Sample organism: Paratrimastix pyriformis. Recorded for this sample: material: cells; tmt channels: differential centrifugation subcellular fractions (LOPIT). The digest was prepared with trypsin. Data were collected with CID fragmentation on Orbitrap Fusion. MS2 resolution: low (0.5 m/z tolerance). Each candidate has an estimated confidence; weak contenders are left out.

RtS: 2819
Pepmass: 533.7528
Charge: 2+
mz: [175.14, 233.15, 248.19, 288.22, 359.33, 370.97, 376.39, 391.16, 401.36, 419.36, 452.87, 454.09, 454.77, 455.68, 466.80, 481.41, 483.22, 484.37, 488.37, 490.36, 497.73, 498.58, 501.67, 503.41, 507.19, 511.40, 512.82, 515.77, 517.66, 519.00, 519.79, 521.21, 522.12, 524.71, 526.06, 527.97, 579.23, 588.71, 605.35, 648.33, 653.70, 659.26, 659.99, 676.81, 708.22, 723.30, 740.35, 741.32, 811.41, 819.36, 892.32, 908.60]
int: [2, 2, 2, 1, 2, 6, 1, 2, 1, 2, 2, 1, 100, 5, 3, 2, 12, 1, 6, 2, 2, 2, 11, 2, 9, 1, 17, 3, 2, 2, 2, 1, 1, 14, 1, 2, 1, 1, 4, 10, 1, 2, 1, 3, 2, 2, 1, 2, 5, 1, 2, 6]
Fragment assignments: [(359.33, "y3+"), (488.37, "y4+"), (648.33, "y5+"), (811.41, "y6+"), (908.60, "y7+"), (454.77, "y7++"), (483.22, "y8++"), (419.36, "b4+"), (524.71, "p-H2O++")]
Rank 1: TGPYC(+57.02)EALR
Confidence: high
Could also be: n/a
Chemical formula: C45H71N13O15S | Explained intensity: 58% | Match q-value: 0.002 | Precursor neutral mass: 1065.491 Da | Residues whose order the peaks leave open: A7-R9